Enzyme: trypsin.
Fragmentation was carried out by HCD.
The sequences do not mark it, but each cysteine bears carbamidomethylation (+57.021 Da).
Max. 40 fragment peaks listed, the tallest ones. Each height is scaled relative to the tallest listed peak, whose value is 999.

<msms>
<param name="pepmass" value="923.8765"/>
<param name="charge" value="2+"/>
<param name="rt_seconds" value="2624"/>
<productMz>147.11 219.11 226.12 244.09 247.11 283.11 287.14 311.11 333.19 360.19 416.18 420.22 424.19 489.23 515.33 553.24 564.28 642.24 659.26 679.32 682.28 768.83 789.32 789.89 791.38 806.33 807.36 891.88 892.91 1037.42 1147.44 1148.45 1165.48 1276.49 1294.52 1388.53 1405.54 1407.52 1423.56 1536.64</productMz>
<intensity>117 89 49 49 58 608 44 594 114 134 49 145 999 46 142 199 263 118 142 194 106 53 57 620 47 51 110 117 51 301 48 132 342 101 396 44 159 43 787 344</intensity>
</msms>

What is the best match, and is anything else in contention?
M[Oxidation]YIEEQDDQDGSSWK
P(correct): 0.99

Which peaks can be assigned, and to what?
{"y1+": 147.11, "internal-QD": 244.09, "b2-CH4SO+": 247.11, "a2+": 283.11, "b2+": 311.11, "y2+": 333.19, "b3-CH4SO+": 360.19, "y3+": 420.22, "b3+": 424.19, "b4-CH4SO+": 489.23, "b4+": 553.24, "y5+": 564.28, "b5+": 682.28, "y13++": 768.83, "y7+": 807.36, "y9+": 1037.42, "y10-NH3+": 1148.45, "y10+": 1165.48, "b11-CH4SO+": 1276.49, "y11+": 1294.52, "y12-H2O+": 1405.54, "y12+": 1423.56, "y13+": 1536.64}

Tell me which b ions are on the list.
b2, b3, b4 and b5.